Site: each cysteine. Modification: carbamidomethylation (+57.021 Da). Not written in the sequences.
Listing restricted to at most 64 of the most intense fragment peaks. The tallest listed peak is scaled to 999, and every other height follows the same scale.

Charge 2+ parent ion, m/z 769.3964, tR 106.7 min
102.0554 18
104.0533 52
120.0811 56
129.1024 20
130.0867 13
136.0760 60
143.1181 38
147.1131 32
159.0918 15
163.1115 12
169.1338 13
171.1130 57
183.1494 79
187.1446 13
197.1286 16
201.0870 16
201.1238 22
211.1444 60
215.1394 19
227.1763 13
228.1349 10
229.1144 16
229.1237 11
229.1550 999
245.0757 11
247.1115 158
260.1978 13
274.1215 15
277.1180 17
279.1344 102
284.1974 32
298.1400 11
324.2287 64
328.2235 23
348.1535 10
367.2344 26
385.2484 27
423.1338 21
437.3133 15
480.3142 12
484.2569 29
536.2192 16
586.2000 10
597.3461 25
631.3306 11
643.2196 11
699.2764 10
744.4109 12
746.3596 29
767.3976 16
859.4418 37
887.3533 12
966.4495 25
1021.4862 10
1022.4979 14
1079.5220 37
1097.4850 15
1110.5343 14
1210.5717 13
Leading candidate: LPIICFDYGMVPI
Assignment confidence: 99%
Could also be: n/a
Monoisotopic mass: 1536.7720 Da
Matched intensity: 67%
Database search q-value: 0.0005
Termini: one end was not made by the enzyme
Matched peaks: 229.1550 y2 | 183.1494 a2 | 324.2287 b3 | 136.0760 imm. Y | 211.1444 b2 | 120.0811 imm. F | 104.0533 imm. M | 1079.5220 b9 | 859.4418 b7 | 484.2569 int. PIIC | 746.3596 int. PIICFD | 597.3461 b5 | 328.2235 y3 | 423.1338 int. CFD | 536.2192 int. ICFD | 197.1286 int. VP | 437.3133 b4 | 274.1215 int. IC | 1022.4979 b8 | 169.1338 int. VP-CO | 1210.5717 b10 | 227.1763 int. II | 744.4109 b6 | 631.3306 int. PIICF | 586.2000 int. CFDY

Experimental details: The study's record names Homo sapiens and Mus musculus. Protein cleavage by trypsin. The method of fragmentation was HCD.